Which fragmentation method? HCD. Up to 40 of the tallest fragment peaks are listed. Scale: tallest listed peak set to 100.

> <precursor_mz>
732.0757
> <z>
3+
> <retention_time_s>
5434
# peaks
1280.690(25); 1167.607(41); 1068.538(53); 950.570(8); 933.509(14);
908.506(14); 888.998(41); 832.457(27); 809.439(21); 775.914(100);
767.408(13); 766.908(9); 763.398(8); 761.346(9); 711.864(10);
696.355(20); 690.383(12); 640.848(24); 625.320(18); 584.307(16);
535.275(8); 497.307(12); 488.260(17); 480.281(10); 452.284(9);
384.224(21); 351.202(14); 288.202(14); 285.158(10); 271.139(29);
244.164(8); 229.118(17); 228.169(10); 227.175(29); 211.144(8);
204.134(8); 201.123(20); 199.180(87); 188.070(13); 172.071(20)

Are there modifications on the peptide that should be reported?
Yes. Present: carbamidomethylation on C11.

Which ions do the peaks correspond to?
204.134: y2
351.202: y3
488.260: y4
625.320: y5
696.355: y6
809.439: y7
908.506: y8
1068.538: y9
1167.607: y10
584.307: y10^2+
1280.690: y11
640.848: y11^2+
690.383: y12^2+
775.914: y14^2+
832.457: y15^2+
888.998: y16^2+
767.408: y14-17^2+
172.071: int GN
199.180: int LL-28
227.175: int LL
271.139: int GNV
384.224: int LGNV

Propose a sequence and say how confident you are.
NFRLLGNVLVC(+57.02)VLAHHFGK
Chance of being right: 90%
Also possible: none close

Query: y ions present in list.
y2, y3, y4, y5, y6, y7, y8, y9, y10, y11, y12, y14, y15 and y16.

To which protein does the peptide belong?
Hemoglobin subunit beta (HBB, P68871), residues 103 to 121.

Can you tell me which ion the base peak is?
The ion observed at m/z 775.914 is y14^2+. It represents the last 14 residues (GNVLVCVLAHHFGK), charge 2+.

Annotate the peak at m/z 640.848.
At m/z 640.848 the ion is y11^2+, which denotes the last 11 residues (LVCVLAHHFGK), charge 2+.